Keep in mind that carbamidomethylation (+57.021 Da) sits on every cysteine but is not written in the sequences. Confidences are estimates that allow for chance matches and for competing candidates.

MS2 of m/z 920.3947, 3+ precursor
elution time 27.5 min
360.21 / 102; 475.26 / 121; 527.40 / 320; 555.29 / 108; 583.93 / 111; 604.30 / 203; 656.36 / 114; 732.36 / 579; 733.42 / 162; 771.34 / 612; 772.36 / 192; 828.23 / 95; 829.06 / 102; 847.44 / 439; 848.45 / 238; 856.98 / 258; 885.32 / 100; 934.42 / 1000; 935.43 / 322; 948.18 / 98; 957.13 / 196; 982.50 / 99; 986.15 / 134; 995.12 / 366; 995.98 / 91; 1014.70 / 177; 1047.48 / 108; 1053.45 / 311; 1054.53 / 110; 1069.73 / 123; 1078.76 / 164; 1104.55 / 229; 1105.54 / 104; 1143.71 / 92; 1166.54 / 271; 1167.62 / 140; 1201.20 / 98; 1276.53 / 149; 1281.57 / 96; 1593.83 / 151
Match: RDPGETDPNAIDSDGDGLSDGAEDANR
Posterior probability: 0.99
Molecular formula: C107H167N35O51 | Intensity explained: 91% | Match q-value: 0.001 | From protein: Lipoprotein (MXAN_0962, Q1DDQ0) | Residues the ladder does not order: R1-E5, P8-N9, S13-D14, G15-D16, G21-A22, A25-R27
Fragment ions: 360.21 -> y3; 475.26 -> y4; 604.30 -> y5; 732.36 -> y7; 847.44 -> y8; 934.42 -> y9; 1047.48 -> y10; 1104.55 -> y11; 1276.53 -> y13; 995.12 -> y20^2+; 555.29 -> b5; 656.36 -> b6; 771.34 -> b7; 982.50 -> b9; 1053.45 -> b10; 527.40 -> b10^2+; 1166.54 -> b11; 583.93 -> b11^2+; 1281.57 -> b12; 828.23 -> b16^2+; 856.98 -> b17^2+; 957.13 -> b19^2+; 1014.70 -> b20^2+; 1078.76 -> b22^2+; 986.15 -> y20-18^2+; 948.18 -> b19-18^2+; 1069.73 -> b22-18^2+; 733.42 -> y7 M+1; 772.36 -> b7 M+1; 848.45 -> y8 M+1; 935.43 -> y9 M+1; 1054.53 -> b10 M+1; 1105.54 -> y11 M+1

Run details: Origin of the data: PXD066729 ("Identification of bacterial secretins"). Cell envelopes isolated by mechanical breakage and differential centrifugation, Triton X-100 autolysis, ultracentrifugation, CsCl and sucrose gradients; nozzle-enriched fractions or SDS-PAGE bands trypsin-digested; label-free LC-MS/MS on Orbitrap Elite. The sample: organism: Microcoleus autumnalis (Phormidium autumnale); material: cell envelope. Enzymatic digestion was performed using trypsin. The fragmentation method was CID, and the measurements were made on LTQ Orbitrap Elite. Fragment tolerance: 0.5 m/z.